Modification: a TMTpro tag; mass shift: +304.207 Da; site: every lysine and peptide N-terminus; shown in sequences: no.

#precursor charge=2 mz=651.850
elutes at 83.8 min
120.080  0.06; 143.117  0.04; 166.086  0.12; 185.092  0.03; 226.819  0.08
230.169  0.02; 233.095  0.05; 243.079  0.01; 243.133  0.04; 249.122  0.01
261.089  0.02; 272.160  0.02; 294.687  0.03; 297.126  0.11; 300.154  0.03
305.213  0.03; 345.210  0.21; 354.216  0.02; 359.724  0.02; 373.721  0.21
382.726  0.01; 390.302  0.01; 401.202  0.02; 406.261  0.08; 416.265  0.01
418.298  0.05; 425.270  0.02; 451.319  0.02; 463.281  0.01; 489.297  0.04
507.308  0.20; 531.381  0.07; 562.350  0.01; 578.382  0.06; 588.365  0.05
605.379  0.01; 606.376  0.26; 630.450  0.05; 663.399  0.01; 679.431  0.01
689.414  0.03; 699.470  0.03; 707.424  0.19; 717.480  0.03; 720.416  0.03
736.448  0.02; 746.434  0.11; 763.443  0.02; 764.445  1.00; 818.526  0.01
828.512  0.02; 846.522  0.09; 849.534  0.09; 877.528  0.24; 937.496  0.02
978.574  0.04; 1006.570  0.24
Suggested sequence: TTVTGIEMF
ID confidence: 0.99
Modifications: only the fixed ones
Theoretical neutral mass: 1301.6862 Da
Explained intensity: 72%
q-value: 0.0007
Source protein: Elongation factor Tu (tuf, Q6MJ00)
Protein's organism: Bdellovibrio bacteriovorus
Measured neutral mass: 1301.685 Da
Cleavage: one end was not made by the enzyme
Identified fragments:
120.080  0.06 (F immonium); 143.117  0.04 (unknown); 166.086  0.12 (y1); 185.092  0.03 (unknown); 226.819  0.08 (unknown)
230.169  0.02 (unknown); 233.095  0.05 (internal-EM-CO); 243.079  0.01 (internal-EM-H2O); 243.133  0.04 (internal-IE); 249.122  0.01 (unknown)
261.089  0.02 (internal-EM); 272.160  0.02 (internal-TGI); 294.687  0.03 (unknown); 297.126  0.11 (y2); 300.154  0.03 (internal-GIE)
305.213  0.03 (intact tag); 345.210  0.21 (unknown); 354.216  0.02 (unknown); 359.724  0.02 (unknown); 373.721  0.21 (unknown)
382.726  0.01 (unknown); 390.302  0.01 (unknown); 401.202  0.02 (internal-TGIE); 406.261  0.08 (b1); 416.265  0.01 (unknown)
418.298  0.05 (unknown); 425.270  0.02 (unknown); 451.319  0.02 (unknown); 463.281  0.01 (unknown); 489.297  0.04 (b2-H2O)
507.308  0.20 (b2); 531.381  0.07 (unknown); 562.350  0.01 (unknown); 578.382  0.06 (a3); 588.365  0.05 (b3-H2O)
605.379  0.01 (unknown); 606.376  0.26 (b3); 630.450  0.05 (unknown); 663.399  0.01 (unknown); 679.431  0.01 (a4)
689.414  0.03 (b4-H2O); 699.470  0.03 (unknown); 707.424  0.19 (b4); 717.480  0.03 (unknown); 720.416  0.03 (unknown)
736.448  0.02 (a5); 746.434  0.11 (b5-H2O); 763.443  0.02 (unknown); 764.445  1.00 (b5); 818.526  0.01 (unknown)
828.512  0.02 (unknown); 846.522  0.09 (unknown); 849.534  0.09 (a6); 877.528  0.24 (b6); 937.496  0.02 (unknown)
978.574  0.04 (a7); 1006.570  0.24 (b7)

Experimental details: Digestion enzyme: trypsin. Spectra from Orbitrap Fusion Lumos.